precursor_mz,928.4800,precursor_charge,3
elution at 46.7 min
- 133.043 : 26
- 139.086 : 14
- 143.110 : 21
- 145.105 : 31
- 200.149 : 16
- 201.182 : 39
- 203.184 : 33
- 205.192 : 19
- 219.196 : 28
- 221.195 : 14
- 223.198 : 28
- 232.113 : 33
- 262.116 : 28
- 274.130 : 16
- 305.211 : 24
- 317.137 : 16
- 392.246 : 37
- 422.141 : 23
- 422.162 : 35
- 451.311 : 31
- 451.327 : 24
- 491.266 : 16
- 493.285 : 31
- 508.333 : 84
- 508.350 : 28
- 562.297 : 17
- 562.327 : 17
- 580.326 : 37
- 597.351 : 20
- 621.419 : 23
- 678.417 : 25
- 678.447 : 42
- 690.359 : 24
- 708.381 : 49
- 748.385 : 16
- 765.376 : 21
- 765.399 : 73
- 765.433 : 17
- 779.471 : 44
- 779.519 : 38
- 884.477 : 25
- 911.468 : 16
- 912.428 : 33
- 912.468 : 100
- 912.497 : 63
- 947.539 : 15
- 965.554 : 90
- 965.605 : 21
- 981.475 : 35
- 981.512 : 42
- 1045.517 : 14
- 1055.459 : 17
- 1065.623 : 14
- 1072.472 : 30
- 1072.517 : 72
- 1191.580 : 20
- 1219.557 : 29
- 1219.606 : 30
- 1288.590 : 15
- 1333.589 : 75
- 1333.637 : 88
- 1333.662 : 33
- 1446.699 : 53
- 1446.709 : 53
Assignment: [iTRAQ8plex]-STSQGFC[Carbamidomethyl]FNILC[Carbamidomethyl]VGETGIGK[iTRAQ8plex], probability 0.99
Calculated mass: 2782.4243 Da
Precursor error: -2.2 ppm
Bonds covered: 15 of 19
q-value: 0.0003
Species: Felis catus
Observed mass: 2782.418 Da
Order not fixed by the main ion series: L11-V13, G14-T16
Annotation:
912.468: b6
965.554: y7
1333.637: b9
508.333: y2
765.399: b5
1072.517: b7
1446.699: b10
708.381: b4
678.447: y4
580.326: b3
392.246: b1
493.285: b2
451.311: y1
1219.557: b8
262.116: int. FN
133.043: imm C(cam)
884.477: a6
305.211: intact tag
690.359: b4-H2O
621.419: y3
1191.580: a8
1055.459: b7-NH3
748.385: b5-NH3
947.539: y7-H2O

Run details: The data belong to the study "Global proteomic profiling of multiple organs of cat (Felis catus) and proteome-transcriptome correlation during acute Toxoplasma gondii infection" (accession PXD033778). The analysed material came from Felis catus. Proteins were subjected to digestion with trypsin. Tandem mass spectra were obtained on TripleTOF 5600.